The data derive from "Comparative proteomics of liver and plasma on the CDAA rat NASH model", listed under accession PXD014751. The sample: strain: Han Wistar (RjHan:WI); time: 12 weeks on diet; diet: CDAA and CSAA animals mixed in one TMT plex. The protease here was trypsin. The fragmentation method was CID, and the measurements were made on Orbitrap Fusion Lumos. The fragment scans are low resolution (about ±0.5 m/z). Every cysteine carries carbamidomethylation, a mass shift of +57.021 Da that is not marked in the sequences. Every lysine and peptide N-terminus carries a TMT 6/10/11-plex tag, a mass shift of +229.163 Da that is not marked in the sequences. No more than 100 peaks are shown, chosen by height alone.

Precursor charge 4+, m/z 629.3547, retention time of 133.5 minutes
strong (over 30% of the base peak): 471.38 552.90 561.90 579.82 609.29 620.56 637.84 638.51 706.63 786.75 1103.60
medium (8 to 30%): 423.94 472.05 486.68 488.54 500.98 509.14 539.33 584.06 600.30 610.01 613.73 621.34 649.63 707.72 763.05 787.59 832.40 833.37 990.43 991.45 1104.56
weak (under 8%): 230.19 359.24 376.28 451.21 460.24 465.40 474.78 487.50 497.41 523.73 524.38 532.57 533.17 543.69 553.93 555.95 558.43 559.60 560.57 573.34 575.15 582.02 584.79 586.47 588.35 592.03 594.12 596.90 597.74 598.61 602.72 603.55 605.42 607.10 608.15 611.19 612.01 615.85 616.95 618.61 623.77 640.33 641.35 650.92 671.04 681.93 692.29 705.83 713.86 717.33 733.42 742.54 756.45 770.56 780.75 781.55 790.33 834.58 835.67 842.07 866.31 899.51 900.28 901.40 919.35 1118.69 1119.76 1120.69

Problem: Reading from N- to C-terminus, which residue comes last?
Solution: Lysine [K].

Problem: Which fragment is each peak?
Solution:
y1: 376.28
y3++: 423.94
y4++: 488.54
y6++: 609.29
y7++: 637.84
y8++: 706.63
y8+++: 471.38
y9++: 763.05
y9+++: 509.14
y11+++: 561.90
y12+++: 600.30
b3: 588.35
b4: 717.33
b5: 832.40
b6: 919.35
b7: 990.43
b8: 1103.60
b9++: 620.56
b10++: 649.63
b5 13C: 833.37
b7 13C: 991.45

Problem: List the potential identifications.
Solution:
* EQTEDSALHGIEELKK (confident)

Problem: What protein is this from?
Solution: Glucokinase regulatory protein (Gckr, Q07071), residues 150 to 165.

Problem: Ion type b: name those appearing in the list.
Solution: b3, b4, b5, b6, b7, b8, b9 and b10.

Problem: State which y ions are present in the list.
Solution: y1, y3, y4, y6, y7, y8, y9, y11 and y12.

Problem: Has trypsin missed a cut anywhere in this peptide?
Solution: 1 missed: after K15.